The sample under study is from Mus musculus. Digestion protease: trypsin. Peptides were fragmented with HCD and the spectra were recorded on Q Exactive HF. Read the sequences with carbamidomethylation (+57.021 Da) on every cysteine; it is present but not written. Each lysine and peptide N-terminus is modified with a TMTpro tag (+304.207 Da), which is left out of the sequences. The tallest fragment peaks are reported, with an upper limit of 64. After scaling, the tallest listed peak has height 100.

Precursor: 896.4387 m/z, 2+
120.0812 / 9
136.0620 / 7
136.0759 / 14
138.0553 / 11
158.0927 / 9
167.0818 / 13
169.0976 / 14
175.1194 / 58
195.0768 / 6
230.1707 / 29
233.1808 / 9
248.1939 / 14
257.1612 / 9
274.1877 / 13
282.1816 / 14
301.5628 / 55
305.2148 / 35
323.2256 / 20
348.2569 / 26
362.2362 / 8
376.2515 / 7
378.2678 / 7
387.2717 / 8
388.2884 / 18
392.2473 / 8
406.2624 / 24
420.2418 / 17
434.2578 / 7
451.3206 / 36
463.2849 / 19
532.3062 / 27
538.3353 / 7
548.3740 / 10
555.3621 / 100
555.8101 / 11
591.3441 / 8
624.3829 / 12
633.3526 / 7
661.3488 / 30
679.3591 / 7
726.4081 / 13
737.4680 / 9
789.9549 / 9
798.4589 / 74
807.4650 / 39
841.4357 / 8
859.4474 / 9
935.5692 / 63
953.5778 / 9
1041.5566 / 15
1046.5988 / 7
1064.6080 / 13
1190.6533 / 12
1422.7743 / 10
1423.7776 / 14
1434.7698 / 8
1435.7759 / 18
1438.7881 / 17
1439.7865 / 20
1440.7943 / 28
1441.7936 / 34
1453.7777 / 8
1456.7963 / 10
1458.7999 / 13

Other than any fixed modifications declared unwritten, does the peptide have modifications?
Yes, it carries phosphorylation on S3 and phosphorylation on S8.

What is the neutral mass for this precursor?
Multiplying (m/z − 1.00728) by 2 gives a neutral mass of 1790.863 Da.

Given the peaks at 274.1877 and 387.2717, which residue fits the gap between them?
Observed difference: 113.0840. Matching residue: leucine or isoleucine (L/I). Residue mass: 113.0841.

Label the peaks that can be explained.
y1 +R = 175.12, y2 +V = 274.19, y3 +L = 387.27, y5 +PA = 555.36, b1 +T = 406.26, b2 +G = 463.28, y1-NH3 = 158.09, y2-NH3 = 257.16, y5-NH3 = 538.34, y6-H3PO4 = 624.38, y7-H3PO4 = 737.47, y9-H3PO4 = 935.57, y10-H3PO4 = 1064.61, b3-H3PO4 = 532.31, b4-H3PO4 = 661.35, b6-H3PO4 = 859.45, a1 = 378.27, internal PAL = 282.18, tag ion = 305.21

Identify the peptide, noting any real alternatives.
TGS(+79.97)EPTLS(+79.97)PALVR
Match confidence: 0.98